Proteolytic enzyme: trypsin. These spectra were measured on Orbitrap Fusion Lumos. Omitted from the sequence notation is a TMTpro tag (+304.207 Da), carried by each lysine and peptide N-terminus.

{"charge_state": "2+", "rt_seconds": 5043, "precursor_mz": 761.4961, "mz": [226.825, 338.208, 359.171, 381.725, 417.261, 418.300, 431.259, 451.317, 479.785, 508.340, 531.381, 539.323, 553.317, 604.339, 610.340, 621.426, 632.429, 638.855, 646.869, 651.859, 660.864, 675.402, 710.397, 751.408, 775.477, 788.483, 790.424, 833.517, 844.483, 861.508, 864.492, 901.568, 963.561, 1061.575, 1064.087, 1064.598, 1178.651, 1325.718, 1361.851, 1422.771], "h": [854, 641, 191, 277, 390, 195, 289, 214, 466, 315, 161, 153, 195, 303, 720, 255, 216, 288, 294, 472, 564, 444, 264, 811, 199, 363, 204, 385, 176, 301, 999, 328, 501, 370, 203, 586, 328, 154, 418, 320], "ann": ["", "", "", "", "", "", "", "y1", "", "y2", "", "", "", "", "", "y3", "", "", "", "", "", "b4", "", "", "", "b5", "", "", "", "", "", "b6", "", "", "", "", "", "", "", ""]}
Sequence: GIAEIIIGK
How sure: highly likely, 85%
Runners-up: anything else (less likely, 15%)
Modifications: only the fixed ones
Formula: C58[13C]14H126N12[15N]4O18
Monoisotopic mass: 1520.9787 Da
Bond coverage: 5 of 8
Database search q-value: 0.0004
Measured neutral mass: 1520.978 Da
Stretches of unproven order: G1-E4
Probably co-isolated: RVDSVPFNTVIFTNLTR (3+, m/z 761.76): 604.339 is y5 | 751.408 is y6 | 861.508 is b5 | 864.492 is y7 | 963.561 is y8 | 1178.651 is y10 | 1325.718 is y11 | 1422.771 is y12